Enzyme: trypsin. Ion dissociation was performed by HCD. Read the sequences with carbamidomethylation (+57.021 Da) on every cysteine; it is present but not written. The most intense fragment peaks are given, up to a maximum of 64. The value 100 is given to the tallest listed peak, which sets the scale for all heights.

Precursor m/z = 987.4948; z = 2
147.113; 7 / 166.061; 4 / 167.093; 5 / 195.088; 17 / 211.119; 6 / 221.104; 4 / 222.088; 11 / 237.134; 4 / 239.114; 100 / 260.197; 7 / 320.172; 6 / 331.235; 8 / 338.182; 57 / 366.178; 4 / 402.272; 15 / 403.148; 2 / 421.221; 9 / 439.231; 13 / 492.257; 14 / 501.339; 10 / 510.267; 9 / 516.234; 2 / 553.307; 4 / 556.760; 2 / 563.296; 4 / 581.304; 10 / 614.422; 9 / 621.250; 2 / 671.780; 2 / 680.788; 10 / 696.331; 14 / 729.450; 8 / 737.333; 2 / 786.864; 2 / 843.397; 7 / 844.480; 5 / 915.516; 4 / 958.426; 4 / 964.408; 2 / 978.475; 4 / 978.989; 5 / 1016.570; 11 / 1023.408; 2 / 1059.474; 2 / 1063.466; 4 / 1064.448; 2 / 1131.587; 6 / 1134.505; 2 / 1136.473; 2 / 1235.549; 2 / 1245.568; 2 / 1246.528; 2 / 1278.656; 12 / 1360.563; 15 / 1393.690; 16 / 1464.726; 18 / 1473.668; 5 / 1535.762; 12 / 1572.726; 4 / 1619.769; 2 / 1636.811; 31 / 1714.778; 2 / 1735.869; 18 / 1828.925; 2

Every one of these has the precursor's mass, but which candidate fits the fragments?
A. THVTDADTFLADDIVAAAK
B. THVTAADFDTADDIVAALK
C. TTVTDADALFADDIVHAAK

Option B: THVTAADFDTADDIVAALK.

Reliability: very strong
What each peak is: 147.11 = y_1 +K, 260.20 = y_2 +L, 331.24 = y_3 +A, 402.27 = y_4 +A, 501.34 = y_5 +V, 614.42 = y_6 +I, 729.45 = y_7 +D, 844.48 = y_8 +D, 915.52 = y_9 +A, 1016.57 = y_10 +T, 1131.59 = y_11 +D, 1278.66 = y_12 +F, 1393.69 = y_13 +D, 1464.73 = y_14 +A, 1535.76 = y_15 +A, 1636.81 = y_16 +T, 1735.87 = y_17 +V, 239.11 = b_2 +TH, 338.18 = b_3 +V, 439.23 = b_4 +T, 510.27 = b_5 +A, 581.30 = b_6 +A, 696.33 = b_7 +D, 843.40 = b_8 +F, 958.43 = b_9 +D, 1059.47 = b_10 +T, 1360.56 = b_13 +ADD, 680.79 = b_13++, 737.33 = b_14++ +I, 1572.73 = b_15 +V, 786.86 = b_15++, 1714.78 = b_17 +AA, 1619.77 = y_16-NH3, 221.10 = b_2-H2O, 320.17 = b_3-H2O, 421.22 = b_4-H2O, 492.26 = b_5-H2O, 563.30 = b_6-H2O, 556.76 = b_11-H2O++, 671.78 = b_13-H2O++, 211.12 = a_2, 553.31 = a_6, 978.99 = p-NH3++, 237.13 = internal HV, 403.15 = internal DTAD